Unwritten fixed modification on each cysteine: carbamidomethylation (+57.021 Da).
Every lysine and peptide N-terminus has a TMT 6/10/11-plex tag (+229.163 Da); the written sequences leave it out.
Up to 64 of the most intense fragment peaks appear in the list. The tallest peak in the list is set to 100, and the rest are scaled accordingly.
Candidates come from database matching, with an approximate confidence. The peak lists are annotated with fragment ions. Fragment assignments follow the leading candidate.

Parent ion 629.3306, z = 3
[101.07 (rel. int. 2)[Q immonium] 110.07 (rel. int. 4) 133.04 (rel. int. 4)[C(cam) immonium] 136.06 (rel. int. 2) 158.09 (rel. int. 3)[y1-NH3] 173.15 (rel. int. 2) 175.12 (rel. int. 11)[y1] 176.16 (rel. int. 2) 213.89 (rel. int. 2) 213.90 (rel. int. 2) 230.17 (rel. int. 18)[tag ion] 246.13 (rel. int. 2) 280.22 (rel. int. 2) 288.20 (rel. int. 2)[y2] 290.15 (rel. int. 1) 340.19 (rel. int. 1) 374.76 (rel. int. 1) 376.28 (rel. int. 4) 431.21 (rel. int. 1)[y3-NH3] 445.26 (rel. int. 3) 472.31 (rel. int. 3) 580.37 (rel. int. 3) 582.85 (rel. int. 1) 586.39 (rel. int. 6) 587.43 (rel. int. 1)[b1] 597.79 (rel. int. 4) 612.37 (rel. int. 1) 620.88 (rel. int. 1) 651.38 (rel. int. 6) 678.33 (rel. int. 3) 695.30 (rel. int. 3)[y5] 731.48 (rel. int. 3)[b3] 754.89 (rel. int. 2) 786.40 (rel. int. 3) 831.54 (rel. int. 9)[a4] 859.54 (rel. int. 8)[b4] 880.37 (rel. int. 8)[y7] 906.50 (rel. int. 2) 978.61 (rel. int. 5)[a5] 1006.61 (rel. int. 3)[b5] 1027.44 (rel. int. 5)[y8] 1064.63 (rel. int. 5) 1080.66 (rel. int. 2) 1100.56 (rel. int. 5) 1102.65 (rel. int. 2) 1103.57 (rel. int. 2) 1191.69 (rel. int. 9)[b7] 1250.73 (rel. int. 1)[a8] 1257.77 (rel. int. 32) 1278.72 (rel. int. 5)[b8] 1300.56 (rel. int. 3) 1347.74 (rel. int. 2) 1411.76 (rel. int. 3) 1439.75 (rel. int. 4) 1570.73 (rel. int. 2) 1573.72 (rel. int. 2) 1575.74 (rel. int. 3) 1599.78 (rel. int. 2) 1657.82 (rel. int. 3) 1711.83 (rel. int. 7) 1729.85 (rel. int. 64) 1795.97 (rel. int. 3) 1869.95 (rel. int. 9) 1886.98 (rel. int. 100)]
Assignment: KGSQFGQSCCLR
Assignment confidence: good, 90%
Monoisotopic mass: 1884.9704 Da | Mass error: -0.2 ppm | Explained intensity: 24% | Bond coverage: 8 of 11 | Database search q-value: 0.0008 | Source protein: Bifunctional glutamate/proline--tRNA ligase (EPRS1, P07814) | Location: 328-339 | Protein's organism: Homo sapiens | Measured neutral mass: 1884.970 Da

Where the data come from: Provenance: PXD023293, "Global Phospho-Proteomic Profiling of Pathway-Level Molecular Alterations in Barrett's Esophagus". Biological source: Homo sapiens. Recorded for this sample: material: esophageal biopsy; multiplexed: Barrett's esophagus, paired adjacent normal and non-Barrett's control biopsies. The peptides come from proteins digested with trypsin. These spectra were measured on Q Exactive HF-X. Charge deconvolution was applied to those fragments whose charge was readable.